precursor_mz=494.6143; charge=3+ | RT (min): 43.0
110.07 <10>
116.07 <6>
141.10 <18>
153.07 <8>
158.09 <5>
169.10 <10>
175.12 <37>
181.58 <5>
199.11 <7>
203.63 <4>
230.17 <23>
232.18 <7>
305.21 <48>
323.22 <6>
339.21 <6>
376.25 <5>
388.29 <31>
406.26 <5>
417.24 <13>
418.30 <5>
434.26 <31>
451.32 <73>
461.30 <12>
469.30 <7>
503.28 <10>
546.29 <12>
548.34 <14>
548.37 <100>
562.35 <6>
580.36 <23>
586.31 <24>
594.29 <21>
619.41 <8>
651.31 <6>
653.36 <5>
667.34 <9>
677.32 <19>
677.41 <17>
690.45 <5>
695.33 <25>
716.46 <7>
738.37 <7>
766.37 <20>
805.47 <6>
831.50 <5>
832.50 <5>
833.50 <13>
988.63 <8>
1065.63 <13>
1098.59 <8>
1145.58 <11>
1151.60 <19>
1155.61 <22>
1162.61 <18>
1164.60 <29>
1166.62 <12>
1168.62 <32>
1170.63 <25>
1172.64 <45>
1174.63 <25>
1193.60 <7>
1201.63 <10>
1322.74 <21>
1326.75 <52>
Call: [+304.2071]-EC[+57.0215]TAPAPK[+304.2071], probability 0.99
Error: +0.4 ppm
Intensity explained: 34%
Cleavages seen: 7 of 7
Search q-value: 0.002
Protein match: Netrin receptor UNC5C (Unc5c, O08747)
Protein positions: 339-346
Observed mass: 1480.821 Da
Residues the ladder does not order: none
Marked peaks:
451.32: y1 +K[+304.2071]
548.37: y2 +P
619.41: y3 +A
716.46: y4 +P
434.26: b1 +[+304.2071]-E
594.29: b2 +C[+57.0215]
695.33: b3 +T
766.37: b4 +A
677.32: b3-H2O
406.26: a1
667.34: a3
738.37: a4
305.21: tag ion

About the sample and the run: This sample is of Mus musculus origin. Recorded for this sample: material: chondrocytes; extract: total protein (unenriched); fraction: 12. Digestion: trypsin. Spectrometer: Orbitrap Fusion Lumos.